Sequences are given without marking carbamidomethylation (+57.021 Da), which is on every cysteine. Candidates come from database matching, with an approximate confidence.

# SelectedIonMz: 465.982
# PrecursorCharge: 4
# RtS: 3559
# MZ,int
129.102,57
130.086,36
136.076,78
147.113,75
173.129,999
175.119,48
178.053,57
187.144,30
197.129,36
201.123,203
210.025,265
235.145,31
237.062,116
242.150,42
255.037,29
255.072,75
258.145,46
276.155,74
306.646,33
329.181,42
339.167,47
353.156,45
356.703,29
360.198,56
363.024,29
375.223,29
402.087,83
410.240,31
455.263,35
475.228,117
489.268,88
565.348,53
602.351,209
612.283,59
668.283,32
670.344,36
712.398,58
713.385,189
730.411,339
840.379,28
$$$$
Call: RQHTFHTLPMHDANR (high)
Molecular formula: C79H121N29O22S
Theoretical neutral mass: 1859.8962 Da
Share of listed intensity explained: 10%
Cleavages seen: 6 of 14
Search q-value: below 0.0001
Protein match: Uncharacterized protein (LtaPh_1015100, A0A640KAA9)
Position in protein: 98-112
Organism: Leishmania tarentolae
Residues the ladder does not order: R1-F5, H6-L8, P9-M10, A13-N14
Fragment matches: 175.119 = y(1) | 360.198 = y(3) | 475.228 = y(4) | 612.283 = y(5) | 306.646 = y(5)(2+) | 840.379 = y(7) | 670.344 = b(5)

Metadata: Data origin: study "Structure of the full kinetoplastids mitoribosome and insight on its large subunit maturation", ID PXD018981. Species in the dataset: Leishmania tarentolae and Trypanosoma cruzi cruzi. Proteolysis was carried out with trypsin. Peptides were fragmented with HCD and the spectra were recorded on Q Exactive.